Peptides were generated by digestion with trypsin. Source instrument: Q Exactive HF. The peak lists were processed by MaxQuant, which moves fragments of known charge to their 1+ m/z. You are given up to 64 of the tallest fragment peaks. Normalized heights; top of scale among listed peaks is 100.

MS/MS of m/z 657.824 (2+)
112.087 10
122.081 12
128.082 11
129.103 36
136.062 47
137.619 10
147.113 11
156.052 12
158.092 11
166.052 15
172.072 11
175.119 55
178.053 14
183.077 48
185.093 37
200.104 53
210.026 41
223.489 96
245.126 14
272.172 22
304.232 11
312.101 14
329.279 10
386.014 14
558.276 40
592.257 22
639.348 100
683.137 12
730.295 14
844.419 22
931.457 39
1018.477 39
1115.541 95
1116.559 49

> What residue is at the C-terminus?
It is arginine (R).

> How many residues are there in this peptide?
Length: 13 residues.

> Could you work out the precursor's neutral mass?
The m/z less the proton mass (1.00728), all multiplied by 2, is 1313.633 Da.

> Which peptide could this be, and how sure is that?
AQPSSGTTNAQPR - 0.99

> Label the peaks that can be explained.
R-NH3 immonium (112.087); y1-NH3 (158.092); y1 (175.119); b2-NH3 (183.077); PS internal (185.093); b2 (200.104); y2 (272.172); y11++ (558.276); y8 (844.419); y9 (931.457); y10 (1018.477); y11 (1115.541)

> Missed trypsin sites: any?
It has none.

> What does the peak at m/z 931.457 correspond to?
The ion y9 accounts for m/z 931.457: the last 9 residues (SGTTNAQPR), charge 1+.

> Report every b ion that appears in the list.
b2.

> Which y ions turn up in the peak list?
y1, y2, y8, y9, y10 and y11.